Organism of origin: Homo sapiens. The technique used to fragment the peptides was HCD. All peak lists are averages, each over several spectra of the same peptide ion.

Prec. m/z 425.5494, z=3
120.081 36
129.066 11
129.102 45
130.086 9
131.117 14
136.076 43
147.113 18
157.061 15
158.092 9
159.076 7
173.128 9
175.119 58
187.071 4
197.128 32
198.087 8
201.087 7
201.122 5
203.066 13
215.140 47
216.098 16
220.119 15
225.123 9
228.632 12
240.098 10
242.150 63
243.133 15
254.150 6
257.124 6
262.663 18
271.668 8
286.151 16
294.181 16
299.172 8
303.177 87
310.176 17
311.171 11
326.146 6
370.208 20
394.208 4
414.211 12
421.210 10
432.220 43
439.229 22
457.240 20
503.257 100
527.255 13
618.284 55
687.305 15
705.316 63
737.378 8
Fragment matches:
m/z 175.119: y1
m/z 303.177: y2
m/z 432.220: y3
m/z 503.257: y4
m/z 618.284: y5
m/z 705.316: y6
m/z 242.150: b2
m/z 370.208: b3
m/z 457.240: b4
m/z 158.092: y1-17
m/z 286.151: y2-17
m/z 414.211: y3-18
m/z 687.305: y6-18
m/z 225.123: b2-17
m/z 439.229: b4-18
m/z 159.076: internal DA-28
m/z 173.128: internal SI-28
m/z 187.071: internal DA
m/z 198.087: internal QS-18
m/z 201.087: internal AE
m/z 201.122: internal SI
m/z 203.066: internal SD
m/z 216.098: internal QS
m/z 257.124: internal QQ
Suggested sequence: LQQSISDAEQR
Certainty: secure
Theoretical neutral mass: 1273.6262 Da | Matched intensity: 60% | Protein match: Keratin, type II cytoskeletal 1 (KRT1, P04264) | Protein positions: 422-432 | Protein's organism: Homo sapiens | Order taken from the database: L1-Q2